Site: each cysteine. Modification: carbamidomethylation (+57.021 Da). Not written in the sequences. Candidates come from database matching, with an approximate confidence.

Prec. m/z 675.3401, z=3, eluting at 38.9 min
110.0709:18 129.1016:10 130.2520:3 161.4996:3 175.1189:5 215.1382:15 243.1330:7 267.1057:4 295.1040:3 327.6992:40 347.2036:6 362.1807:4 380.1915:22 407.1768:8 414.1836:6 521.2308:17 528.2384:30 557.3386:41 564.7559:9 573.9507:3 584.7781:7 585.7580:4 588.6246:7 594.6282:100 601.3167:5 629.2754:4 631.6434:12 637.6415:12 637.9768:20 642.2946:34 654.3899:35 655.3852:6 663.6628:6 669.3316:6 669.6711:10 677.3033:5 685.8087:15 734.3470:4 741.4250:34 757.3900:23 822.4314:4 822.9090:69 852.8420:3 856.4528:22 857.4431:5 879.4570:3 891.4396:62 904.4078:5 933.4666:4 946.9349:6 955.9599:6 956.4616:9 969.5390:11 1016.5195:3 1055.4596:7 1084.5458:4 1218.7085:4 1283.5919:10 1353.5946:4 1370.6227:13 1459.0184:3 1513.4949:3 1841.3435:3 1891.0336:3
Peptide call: LEHMCRLDIDSPPITAR
Confidence: very strong
Close rivals: none in contention
Modifications: only the fixed ones | Molecular formula: C85H142N26O27S2 | Error: +0.3 ppm | Cleavages seen: 13 of 16 | Protein's organism: Homo sapiens | Observed mass: 2022.998 Da
Ions assigned: {"Imm-H": 110.07, "y1": 175.12, "a2": 215.14, "b2": 243.13, "internal EH": 267.11, "y6(2+)": 327.70, "y3": 347.20, "b3-H2O": 362.18, "b3": 380.19, "b6(2+)": 414.18, "b8(2+)": 528.24, "y5": 557.34, "b9(2+)": 584.78, "y15(3+)": 594.63, "y16(3+)": 637.64, "y16(3+) M+1": 637.98, "b10(2+)": 642.29, "y6": 654.39, "parent-H2O(3+)": 669.33, "parent-NH3(3+)": 669.67, "b11-NH3(2+)": 677.30, "b11(2+)": 685.81, "b12(2+)": 734.35, "y7": 741.43, "y13(2+)": 757.39, "y14(2+)": 822.91, "y8": 856.45, "y15(2+)": 891.44, "y16(2+)": 955.96, "y16(2+) M+1": 956.46, "y9": 969.54, "b8": 1055.46, "y10": 1084.55, "b10": 1283.59, "b11-NH3": 1353.59, "b11": 1370.62}

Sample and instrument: Source species: Homo sapiens. Fragmentation type: HCD.